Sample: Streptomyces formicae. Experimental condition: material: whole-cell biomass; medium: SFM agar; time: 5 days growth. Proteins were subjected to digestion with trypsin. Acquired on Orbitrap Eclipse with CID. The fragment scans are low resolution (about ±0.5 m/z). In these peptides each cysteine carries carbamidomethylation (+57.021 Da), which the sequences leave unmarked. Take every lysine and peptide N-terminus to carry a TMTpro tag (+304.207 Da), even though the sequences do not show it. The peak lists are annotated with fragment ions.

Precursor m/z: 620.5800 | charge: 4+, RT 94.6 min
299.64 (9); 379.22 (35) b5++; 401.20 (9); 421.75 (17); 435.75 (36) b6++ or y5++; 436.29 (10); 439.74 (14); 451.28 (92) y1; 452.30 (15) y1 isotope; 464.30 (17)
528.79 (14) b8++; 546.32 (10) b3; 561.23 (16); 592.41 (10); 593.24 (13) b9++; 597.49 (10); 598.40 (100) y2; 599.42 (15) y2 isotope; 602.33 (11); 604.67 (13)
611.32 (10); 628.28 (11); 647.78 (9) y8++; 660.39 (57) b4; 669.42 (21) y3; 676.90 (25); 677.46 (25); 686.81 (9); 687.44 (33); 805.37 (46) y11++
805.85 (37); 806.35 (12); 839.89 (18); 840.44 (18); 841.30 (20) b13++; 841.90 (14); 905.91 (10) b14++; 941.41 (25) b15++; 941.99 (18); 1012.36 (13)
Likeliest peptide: AVANPLGEEFDYAEAFK 99%
Calculated mass: 2478.2928 Da | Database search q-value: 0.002 | Protein match: Catalase-peroxidase (katG, A0A291Q0V3) | Taxon: Streptomyces formicae